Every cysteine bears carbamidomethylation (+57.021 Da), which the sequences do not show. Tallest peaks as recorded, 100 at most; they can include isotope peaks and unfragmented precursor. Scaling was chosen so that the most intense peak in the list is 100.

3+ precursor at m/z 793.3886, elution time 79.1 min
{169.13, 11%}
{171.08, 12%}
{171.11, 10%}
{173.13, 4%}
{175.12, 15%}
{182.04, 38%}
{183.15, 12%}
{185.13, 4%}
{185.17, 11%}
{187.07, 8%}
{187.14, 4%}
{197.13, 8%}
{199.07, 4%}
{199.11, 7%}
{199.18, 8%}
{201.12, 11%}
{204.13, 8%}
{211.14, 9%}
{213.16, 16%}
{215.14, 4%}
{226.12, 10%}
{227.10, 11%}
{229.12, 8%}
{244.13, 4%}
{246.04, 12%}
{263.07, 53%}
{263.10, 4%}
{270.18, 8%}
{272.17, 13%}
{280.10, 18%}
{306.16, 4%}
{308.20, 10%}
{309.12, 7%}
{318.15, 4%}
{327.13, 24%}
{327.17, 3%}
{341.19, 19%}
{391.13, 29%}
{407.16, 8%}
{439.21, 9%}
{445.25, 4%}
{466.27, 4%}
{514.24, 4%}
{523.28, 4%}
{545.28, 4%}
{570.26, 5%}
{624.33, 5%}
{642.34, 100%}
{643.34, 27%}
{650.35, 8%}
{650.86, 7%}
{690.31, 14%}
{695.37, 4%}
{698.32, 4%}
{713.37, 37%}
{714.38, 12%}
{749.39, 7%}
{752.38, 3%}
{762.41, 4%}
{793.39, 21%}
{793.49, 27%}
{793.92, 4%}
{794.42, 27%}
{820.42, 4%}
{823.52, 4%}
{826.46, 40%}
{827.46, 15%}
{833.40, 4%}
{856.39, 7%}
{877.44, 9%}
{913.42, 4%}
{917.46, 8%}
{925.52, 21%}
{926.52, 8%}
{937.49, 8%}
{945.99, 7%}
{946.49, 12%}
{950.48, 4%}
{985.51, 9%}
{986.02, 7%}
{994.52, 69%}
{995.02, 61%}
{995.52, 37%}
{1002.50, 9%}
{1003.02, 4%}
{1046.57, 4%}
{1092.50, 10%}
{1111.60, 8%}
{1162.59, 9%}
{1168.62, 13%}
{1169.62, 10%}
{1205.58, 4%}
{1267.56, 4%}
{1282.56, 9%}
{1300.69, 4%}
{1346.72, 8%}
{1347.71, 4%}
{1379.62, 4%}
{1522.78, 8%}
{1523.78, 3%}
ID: DM[Oxidation]QPPLSAGPEAGWVLAPGFHGK (prob. 0.99)
Mods: oxidation on M2 | Error: -3.6 ppm | Species: Myxococcus xanthus
Peaks accounted for: internal LS-CO (173.13), internal PL-CO (183.15), internal LA (185.13), internal VL-CO (185.17), b2-CH4SO (199.07), internal PE-CO (199.11), internal LS (201.12), y2 (204.13), internal PL (211.14), internal VL (213.16), internal QP (226.12), internal PE (227.10), b2 (263.07), internal PPL (308.20), b3-CH4SO (327.13), y3 (341.19), b3 (391.13), internal PGFH (439.21), internal PPLSA (466.27), internal PPLSAG (523.28), y5 (545.28), y6 (642.34), y6 13C (643.34), b6 (698.32), y7 (713.37), y7 13C (714.38), parent+++ (793.39), y8 (826.46), y8 13C (827.46), b8 (856.39), b9 (913.42), y9 (925.52), y9 13C (926.52), y19-NH3++ (937.49), y19++ (945.99), y19++ 13C (946.49), y20-H2O++ (985.51), y20-H2O++ 13C (986.02), y20++ (994.52), y20++ 13C (995.02), y20++ 13C2 (995.52), y10 (1111.60), y11 (1168.62), y11 13C (1169.62), b13 (1267.56), y15 (1522.78), y15 13C (1523.78)

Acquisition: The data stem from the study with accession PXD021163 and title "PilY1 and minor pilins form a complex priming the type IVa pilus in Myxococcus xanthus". The sample was sourced from Myxococcus xanthus DK 1622. Proteins were cut into peptides with trypsin. Acquisition instrument: Q Exactive.